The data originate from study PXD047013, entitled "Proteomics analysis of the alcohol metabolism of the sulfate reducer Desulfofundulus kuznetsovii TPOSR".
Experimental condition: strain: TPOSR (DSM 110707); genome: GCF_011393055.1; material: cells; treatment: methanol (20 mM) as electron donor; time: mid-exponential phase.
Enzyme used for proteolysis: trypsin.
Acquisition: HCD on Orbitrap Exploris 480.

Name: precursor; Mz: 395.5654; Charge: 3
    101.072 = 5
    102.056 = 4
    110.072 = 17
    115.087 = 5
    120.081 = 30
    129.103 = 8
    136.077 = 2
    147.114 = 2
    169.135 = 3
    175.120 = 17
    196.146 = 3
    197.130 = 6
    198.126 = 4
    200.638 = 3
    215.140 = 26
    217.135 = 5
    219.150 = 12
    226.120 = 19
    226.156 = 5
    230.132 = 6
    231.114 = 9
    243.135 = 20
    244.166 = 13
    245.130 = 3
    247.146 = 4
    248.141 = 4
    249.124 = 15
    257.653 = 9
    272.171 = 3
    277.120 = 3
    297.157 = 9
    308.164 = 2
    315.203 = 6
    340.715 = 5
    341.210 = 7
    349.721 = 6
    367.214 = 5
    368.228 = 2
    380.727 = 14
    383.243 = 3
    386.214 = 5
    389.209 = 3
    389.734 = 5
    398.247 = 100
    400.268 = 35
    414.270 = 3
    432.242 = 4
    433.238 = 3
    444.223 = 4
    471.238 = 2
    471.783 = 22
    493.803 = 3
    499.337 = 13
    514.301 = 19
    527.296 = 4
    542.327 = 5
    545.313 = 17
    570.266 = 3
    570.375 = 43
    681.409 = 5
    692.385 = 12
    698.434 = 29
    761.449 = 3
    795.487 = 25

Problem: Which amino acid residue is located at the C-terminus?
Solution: Arginine (R)

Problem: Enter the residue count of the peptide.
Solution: A total of 10 residues.

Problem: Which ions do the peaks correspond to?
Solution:
101.07  immonium Q
102.06  immonium E
120.08  immonium F
169.14  VP-28 internal
175.12  y1
197.13  VP internal
198.13  PQ-28 internal
200.64  y3(2+)
215.14  a2
217.14  FP-28 internal
226.12  PQ internal
226.16  PK internal
243.14  b2
245.13  FP internal
249.12  EF-28 internal
277.12  EF internal
297.16  PQA internal
341.21  y6-17(2+)
349.72  y6(2+)
383.24  y3-17
389.73  y7-17(2+)
398.25  y7(2+)
400.27  y3
444.22  FPQA internal
471.78  y8(2+)
499.34  y4
527.30  y9-18(2+)
570.38  y5
681.41  y6-17
698.43  y6
795.49  y7

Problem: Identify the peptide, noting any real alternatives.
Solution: IEFPQAVPKR
Estimated probability: 0.99